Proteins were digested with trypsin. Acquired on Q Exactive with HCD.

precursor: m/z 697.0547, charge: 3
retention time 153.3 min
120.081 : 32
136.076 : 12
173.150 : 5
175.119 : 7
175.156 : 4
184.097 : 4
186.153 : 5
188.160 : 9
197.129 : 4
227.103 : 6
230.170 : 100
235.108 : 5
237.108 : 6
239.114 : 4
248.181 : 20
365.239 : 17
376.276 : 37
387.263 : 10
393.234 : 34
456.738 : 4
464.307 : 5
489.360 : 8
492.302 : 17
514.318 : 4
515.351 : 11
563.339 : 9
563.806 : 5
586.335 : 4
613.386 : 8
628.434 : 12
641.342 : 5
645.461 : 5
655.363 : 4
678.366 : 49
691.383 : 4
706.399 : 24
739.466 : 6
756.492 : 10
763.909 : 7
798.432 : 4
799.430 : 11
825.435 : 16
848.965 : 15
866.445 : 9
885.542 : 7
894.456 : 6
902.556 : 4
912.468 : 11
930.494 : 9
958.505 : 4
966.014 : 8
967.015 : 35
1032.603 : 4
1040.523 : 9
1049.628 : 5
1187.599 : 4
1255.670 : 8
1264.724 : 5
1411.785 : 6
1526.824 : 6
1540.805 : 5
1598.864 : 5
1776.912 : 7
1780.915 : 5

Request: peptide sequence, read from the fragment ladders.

Precursor neutral mass is 2088.142 Da (m/z 697.0547, charge state 3+).

With water plus a proton (19.018) as the starting point, the y ladder from the C-terminus reads:
y1 376.276: +357.258 = K(+229.16)
y3 645.461: +269.185 = a gap that could be L/I + R
y5 902.556: +257.095 = a gap that could be C(+57.02) + P, or E + Q
y6 1049.628: +147.072 = F
y8 1264.724: +215.096 = a gap that could be N + T, or Q + S
y9 1411.785: +147.061 = F
y10 1526.824: +115.039 = D
Spacing between the final y ion and MH+: 562.33 = a gap that could be F + W, after taking off the terminal +229.16

Here is the b series, read from the N-terminus and starting from a proton (1.007):
b1 393.234: +392.227 = Y with the terminal +229.16
b2 492.302: +99.068 = V
b3 563.339: +71.037 = A
b4 678.366: +115.027 = D
b5 825.435: +147.069 = F
b6 912.468: +87.033 = S
b7 1040.523: +128.055 = Q
b8 1187.599: +147.076 = F

Putting the steps together: [TMT6plex]-YVADFSQF(257.095 Da)(269.185 Da)K[TMT6plex]. This is not a full sequence.

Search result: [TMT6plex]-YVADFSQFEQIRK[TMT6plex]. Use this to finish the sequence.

257.095 Da is EQ, whose residues add up to 257.101.
269.185 Da is IR, whose residues add up to 269.185.
Total: 2088.141 Da calculated, 2088.142 Da from the precursor.

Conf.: confident
Peak labels: y1 +K[TMT6plex] = 376.276, y3 +IR = 645.461, y4(2+) +Q = 387.263, y5 +E = 902.556, y6 +F = 1049.628, y8 +SQ = 1264.724, y9 +F = 1411.785, y9(2+) = 706.399, y10 +D = 1526.824, y10(2+) = 763.909, y11(2+) +A = 799.430, y12(2+) +V = 848.965, b1 +[TMT6plex]-Y = 393.234, b2 +V = 492.302, b3 +A = 563.339, b4 +D = 678.366, b5 +F = 825.435, b6 +S = 912.468, b7 +Q = 1040.523, b8 +F = 1187.599, y2-NH3 = 515.351, y3-NH3 = 628.434, y4-NH3 = 756.492, y5-NH3 = 885.542, y6-NH3 = 1032.603, b6-H2O = 894.456, a1 = 365.239, a2 = 464.307, parent-NH3(3+) = 691.383, int FS = 235.108, imm. F = 120.081, imm. Y = 136.076, tag ion = 230.170